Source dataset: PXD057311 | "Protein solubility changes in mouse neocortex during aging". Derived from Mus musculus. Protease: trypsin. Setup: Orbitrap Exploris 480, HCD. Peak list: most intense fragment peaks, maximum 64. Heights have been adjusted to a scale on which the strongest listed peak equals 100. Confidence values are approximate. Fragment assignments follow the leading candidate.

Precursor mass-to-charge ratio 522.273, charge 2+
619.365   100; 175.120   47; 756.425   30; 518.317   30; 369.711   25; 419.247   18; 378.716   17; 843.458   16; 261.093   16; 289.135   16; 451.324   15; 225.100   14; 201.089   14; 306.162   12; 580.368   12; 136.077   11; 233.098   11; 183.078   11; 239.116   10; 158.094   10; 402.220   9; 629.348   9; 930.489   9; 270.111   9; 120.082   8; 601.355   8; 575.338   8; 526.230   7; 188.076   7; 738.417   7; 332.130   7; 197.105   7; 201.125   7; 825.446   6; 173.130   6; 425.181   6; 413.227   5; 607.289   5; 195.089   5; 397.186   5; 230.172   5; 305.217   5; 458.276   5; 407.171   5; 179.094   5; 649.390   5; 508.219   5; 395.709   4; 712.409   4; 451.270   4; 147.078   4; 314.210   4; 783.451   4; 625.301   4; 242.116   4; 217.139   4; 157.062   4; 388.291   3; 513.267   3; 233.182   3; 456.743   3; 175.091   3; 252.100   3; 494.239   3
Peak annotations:
175.120: y1 +R
306.162: y2 +M
419.247: y3 +L
518.317: y4 +V
619.365: y5 +T
756.425: y6 +H
378.716: y6²⁺
843.458: y7 +S
930.489: y8 +S
201.089: b2 +(ac)-AS
425.181: b4 +SH
526.230: b5 +T
625.301: b6 +V
158.094: y1-NH3
289.135: y2-NH3
402.220: y3-NH3
601.355: y5-H2O
738.417: y6-H2O
369.711: y6-H2O²⁺
825.446: y7-H2O
413.227: y7-H2O²⁺
456.743: y8-H2O²⁺
183.078: b2-H2O
270.111: b3-H2O
407.171: b4-H2O
508.219: b5-H2O
607.289: b6-H2O
397.186: a4
513.267: precursor-H2O²⁺
173.130: int. TV-CO
197.105: int. SH-CO
201.125: int. TV
225.100: int. SH
239.116: int. HT
314.210: int. TVL
451.270: int. HTVL
Leading candidate: (ac)-ASSHTVLMR - very high, 99%
Formula: C43H74N14O14S
Calculated monoisotopic mass: 1042.5230 Da
Intensity explained: 73%
Cleavages seen: 8 of 8
Protein: 3'(2'),5'-bisphosphate nucleotidase 1 (Bpnt1, Q9Z0S1)
Position in protein: 2-10
Species: Mus musculus
Precursor neutral mass: 1042.531 Da